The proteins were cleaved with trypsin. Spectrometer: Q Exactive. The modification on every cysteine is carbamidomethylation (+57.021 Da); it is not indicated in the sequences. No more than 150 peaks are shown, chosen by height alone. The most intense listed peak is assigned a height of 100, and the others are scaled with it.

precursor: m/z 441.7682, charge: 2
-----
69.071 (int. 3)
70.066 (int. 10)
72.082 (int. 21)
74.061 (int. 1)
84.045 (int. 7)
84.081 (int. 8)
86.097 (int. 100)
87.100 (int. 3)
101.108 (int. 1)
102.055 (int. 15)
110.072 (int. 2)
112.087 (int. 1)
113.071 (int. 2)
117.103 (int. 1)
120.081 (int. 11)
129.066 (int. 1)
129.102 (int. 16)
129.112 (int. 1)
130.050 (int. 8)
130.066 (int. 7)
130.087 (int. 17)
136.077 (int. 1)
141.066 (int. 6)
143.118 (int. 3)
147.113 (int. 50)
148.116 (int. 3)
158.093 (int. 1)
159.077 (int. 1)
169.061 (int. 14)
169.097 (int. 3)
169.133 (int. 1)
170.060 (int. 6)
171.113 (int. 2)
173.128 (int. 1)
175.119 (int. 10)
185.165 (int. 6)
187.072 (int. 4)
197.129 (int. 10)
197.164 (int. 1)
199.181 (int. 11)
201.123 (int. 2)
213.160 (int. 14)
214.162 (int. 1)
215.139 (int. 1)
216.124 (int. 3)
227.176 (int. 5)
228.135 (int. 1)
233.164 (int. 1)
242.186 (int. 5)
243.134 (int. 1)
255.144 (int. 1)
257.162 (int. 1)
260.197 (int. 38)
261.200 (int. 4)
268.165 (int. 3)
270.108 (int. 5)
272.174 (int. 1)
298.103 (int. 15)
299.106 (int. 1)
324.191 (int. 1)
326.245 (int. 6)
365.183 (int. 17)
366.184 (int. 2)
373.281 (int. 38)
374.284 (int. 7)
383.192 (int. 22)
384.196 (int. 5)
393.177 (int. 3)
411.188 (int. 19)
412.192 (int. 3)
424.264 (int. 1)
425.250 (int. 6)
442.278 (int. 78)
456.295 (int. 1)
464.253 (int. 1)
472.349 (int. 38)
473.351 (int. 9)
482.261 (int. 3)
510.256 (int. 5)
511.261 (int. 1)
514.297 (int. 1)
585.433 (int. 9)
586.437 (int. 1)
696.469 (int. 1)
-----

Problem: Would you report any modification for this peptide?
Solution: Yes. Modification list: cyclisation to pyroglutamate on the N-terminus.

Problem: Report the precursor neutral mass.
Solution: 881.522 Da = 2 × (m/z − 1.00728).

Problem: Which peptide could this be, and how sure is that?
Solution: [-17.0265]-QGEIVLLK, probability 0.99

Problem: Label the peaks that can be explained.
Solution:
- 86.097: L/I immonium
- 147.113: y1
- 472.349: y4
- 373.281: y3
- 260.197: y2
- 383.192: a4
- 72.082: V immonium
- 411.188: b4
- 130.087: y1-NH3
- 129.102: y1-H2O
- 298.103: b3
- 102.055: E immonium
- 213.160: int. IV
- 169.061: b2
- 199.181: int. LL-CO
- 473.351: y4 13C
- 585.433: y5
- 84.081: K-NH3 immonium
- 374.284: y3 13C
- 84.045: a1
- 185.165: int. IV-CO
- 141.066: a2
- 326.245: int. IVL
- 270.108: a3
- 227.176: int. LL
- 242.186: y2-H2O
- 510.256: b5
- 384.196: a4 13C
- 261.200: y2 13C
- 187.072: int. GE
- 87.100: L/I immonium 13C
- 393.177: b4-H2O
- 482.261: a5
- 412.192: b4 13C
- 148.116: y1 13C
- 215.139: int. EI-CO
- 586.437: y5 13C
- 511.261: b5 13C
- 696.469: y6-H2O
- 159.077: int. GE-CO
- 214.162: int. IV 13C
- 299.106: b3 13C
- 101.108: K immonium
- 243.134: int. EI

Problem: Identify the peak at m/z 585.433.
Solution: Peak m/z 585.433 -> y5: the last 5 residues (IVLLK), charge 1+.

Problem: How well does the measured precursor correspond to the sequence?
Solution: Since the calculated m/z is 441.7684, the error works out to -0.4 ppm.